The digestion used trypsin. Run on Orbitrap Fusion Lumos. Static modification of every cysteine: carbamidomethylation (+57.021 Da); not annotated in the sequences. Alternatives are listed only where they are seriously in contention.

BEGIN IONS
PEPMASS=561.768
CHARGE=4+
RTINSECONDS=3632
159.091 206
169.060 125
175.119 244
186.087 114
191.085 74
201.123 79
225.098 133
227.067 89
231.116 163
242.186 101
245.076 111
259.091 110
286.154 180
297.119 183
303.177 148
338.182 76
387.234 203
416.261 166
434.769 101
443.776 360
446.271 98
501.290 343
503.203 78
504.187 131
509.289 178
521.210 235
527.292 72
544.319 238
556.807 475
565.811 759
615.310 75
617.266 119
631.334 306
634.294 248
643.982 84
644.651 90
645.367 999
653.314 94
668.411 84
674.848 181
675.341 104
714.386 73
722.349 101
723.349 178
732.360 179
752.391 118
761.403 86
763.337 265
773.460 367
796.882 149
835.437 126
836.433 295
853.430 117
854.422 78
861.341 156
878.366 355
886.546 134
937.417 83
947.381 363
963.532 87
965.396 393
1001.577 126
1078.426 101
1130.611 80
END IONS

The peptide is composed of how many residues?
Number of residues: 19.

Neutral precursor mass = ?
M = (m/z − 1.00728) × 4 = 2243.043 Da.

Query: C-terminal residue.
R, that is, arginine.

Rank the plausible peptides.
1. EGQSHLEDSMEDLKTQLQR - 0.99

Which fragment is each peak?
b2-H2O = 169.060; y1 = 175.119; internal GQ = 186.087; internal SH = 225.098; internal ED-H2O = 227.067; internal LK = 242.186; internal ED = 245.076; y2-NH3 = 286.154; b3-H2O = 297.119; y2 = 303.177; internal SHL = 338.182; y6++ = 387.234; y3 = 416.261; y7-H2O++ = 434.769; y7++ = 443.776; y8++ = 501.290; b5-H2O = 521.210; y4-NH3 = 527.292; y4 = 544.319; y9-H2O++ = 556.807; y9++ = 565.811; y10++ = 631.334; b6-H2O = 634.294; y16+++ = 643.982; y5 = 645.367; y11++ = 674.848; y12-H2O++ = 723.349; y12++ = 732.360; b7-H2O = 763.337; y6 = 773.460; y13++ = 796.882; y14++ = 853.430; b8-H2O = 878.366; y7 = 886.546; b9-H2O = 965.396; y8 = 1001.577; y9 = 1130.611

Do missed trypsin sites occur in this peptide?
Yes; the enzyme missed 1, after K14.

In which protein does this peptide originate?
Transmembrane and coiled-coil domains protein 2 (TMCC2, O75069), residues 528 to 546.

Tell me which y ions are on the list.
y1, y2, y3, y4, y5, y6, y7, y8, y9, y10, y11, y12, y13, y14 and y16.

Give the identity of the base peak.
The peak at m/z 645.367 is y5: the last 5 residues (TQLQR), charge 1+.